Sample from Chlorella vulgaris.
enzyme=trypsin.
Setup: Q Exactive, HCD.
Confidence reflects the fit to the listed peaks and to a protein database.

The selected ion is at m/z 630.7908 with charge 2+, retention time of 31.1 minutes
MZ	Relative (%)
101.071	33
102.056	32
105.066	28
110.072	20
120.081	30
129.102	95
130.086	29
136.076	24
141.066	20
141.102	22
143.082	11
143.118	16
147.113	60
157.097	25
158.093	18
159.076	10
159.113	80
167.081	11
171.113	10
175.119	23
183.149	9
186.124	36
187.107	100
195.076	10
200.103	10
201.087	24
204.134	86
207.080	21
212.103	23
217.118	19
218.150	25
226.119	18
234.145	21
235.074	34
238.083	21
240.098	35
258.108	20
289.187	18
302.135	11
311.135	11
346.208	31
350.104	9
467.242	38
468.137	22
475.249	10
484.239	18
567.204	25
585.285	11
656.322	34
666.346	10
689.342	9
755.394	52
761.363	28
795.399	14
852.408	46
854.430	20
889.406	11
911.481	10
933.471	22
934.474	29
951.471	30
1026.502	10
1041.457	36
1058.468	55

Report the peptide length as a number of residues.
Its length is 12 residues.

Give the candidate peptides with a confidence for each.
M[+15.9949]SDGVVATSYSK (0.99)

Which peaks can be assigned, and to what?
129.102 y_1-H2O | 130.086 y_1-NH3 | 136.076 imm(Y) | 147.113 y_1 | 207.080 a_2 | 217.118 y_2-NH3 | 234.145 y_2 | 235.074 b_2 | 350.104 b_3 | 484.239 y_4 | 585.285 y_5 | 656.322 y_6 | 755.394 y_7 | 911.481 y_9 | 1026.502 y_10